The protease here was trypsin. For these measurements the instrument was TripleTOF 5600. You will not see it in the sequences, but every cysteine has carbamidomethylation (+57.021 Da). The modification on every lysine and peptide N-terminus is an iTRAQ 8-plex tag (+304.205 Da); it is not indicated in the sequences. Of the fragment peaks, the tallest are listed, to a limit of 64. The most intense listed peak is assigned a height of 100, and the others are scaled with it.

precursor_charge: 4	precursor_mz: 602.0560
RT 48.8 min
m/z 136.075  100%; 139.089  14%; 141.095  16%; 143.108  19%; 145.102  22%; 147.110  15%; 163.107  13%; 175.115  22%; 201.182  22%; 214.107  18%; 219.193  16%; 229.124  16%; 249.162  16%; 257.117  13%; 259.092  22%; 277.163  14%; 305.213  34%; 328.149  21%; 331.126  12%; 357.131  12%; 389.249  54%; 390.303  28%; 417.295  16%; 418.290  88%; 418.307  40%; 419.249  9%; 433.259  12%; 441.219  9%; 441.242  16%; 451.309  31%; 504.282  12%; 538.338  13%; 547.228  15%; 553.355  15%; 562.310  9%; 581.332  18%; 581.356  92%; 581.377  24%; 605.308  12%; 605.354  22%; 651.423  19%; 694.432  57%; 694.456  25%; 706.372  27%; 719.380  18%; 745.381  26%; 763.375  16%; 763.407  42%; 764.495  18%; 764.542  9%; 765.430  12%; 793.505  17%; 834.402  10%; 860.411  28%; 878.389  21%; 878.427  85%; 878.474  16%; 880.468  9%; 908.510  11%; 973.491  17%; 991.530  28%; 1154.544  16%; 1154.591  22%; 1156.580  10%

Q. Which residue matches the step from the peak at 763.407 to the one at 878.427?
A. Here the gap is 115.020, a match for aspartate (D) with its residue mass of 115.027.

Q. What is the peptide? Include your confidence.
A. IYLVDSGAQYLDGTTDITR (confidence 99%)

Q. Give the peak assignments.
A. 389.25 is y3, 504.28 is y4, 706.37 is y6, 763.41 is y7, 878.43 is y8, 1154.59 is y10, 418.29 is b1, 581.36 is b2, 694.43 is b3, 793.51 is b4, 745.38 is y7-H2O, 860.41 is y8-H2O, 973.49 is y9-H2O, 390.30 is a1, 553.36 is a2, 331.13 is int. DSGA, 136.08 is imm Y, 305.21 is intact tag

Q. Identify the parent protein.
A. Xaa-Pro aminopeptidase P (Ahy_B05g079414, A0A444Z9S5), residues 452 to 470.

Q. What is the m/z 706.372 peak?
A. The annotation at m/z 706.372 is y6, which stands for the last 6 residues (TTDITR), charge 1+.

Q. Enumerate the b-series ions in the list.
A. b1, b2, b3 and b4.